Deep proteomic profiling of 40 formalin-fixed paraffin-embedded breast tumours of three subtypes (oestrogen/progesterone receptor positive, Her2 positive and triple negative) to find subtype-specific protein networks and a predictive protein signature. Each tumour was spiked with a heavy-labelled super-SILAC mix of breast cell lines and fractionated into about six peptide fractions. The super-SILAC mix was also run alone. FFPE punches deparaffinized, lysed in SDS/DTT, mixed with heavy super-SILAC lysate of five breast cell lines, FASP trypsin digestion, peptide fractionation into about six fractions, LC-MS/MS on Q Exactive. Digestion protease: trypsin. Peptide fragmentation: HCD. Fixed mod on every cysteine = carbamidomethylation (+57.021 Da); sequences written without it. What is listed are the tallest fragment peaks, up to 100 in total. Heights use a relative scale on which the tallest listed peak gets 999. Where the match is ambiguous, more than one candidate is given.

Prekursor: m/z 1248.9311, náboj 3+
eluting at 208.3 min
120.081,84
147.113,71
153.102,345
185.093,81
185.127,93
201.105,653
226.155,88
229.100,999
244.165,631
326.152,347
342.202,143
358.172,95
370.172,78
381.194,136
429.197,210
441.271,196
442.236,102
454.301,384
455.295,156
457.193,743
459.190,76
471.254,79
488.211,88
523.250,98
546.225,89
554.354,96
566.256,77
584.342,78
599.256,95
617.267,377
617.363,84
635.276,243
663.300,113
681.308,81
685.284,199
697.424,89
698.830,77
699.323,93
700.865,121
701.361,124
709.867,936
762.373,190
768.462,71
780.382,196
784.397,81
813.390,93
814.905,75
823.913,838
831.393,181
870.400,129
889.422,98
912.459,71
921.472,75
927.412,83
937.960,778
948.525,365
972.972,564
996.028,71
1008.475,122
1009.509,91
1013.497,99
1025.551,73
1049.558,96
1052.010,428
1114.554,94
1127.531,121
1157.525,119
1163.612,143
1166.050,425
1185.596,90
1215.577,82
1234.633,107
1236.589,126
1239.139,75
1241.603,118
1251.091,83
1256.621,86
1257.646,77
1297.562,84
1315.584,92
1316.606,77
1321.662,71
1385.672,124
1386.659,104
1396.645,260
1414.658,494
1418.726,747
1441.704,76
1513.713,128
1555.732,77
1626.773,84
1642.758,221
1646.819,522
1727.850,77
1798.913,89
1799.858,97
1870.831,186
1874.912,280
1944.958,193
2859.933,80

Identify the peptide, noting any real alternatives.
GGSGGFTAPVGGPDGTVPMPMPMPMPSANTPFSYPLPK (firm)

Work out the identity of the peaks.
internal-PM at 229.10, y13^2 at 709.87, y15^2 at 823.91, y17^2 at 937.96, y13 at 1418.73, internal-PMPM at 457.19, internal-PM-CO at 201.11, y2 at 244.17, y15 at 1646.82, b17 at 1414.66, y19^2 at 1052.01, y21^2 at 1166.05, y4 at 454.30, b8-H2O at 617.27, y8 at 948.53, internal-PMP at 326.15, y17 at 1874.91, b17-H2O at 1396.65, b8 at 635.28, b19 at 1642.76, internal-PMPMPM at 685.28, b21 at 1870.83, b10 at 831.39, y10 at 1163.61, b11-H2O at 870.40, y13-NH3^2 at 701.36, y13-H2O^2 at 700.87, b14 at 1157.53, y11 at 1234.63, a17 at 1386.66, internal-PVGGPD at 523.25, y9 at 1049.56, b10-H2O at 813.39, b16 at 1315.58, b7-H2O at 546.23, y2-H2O at 226.16, imm. F at 120.08, y5 at 617.36, b16-H2O at 1297.56, y22^2 at 1215.58, internal-PS at 185.09, internal-PSAN at 370.17, y30^2 at 1555.73, y15-H2O^2 at 814.91, y12 at 1321.66, y1 at 147.11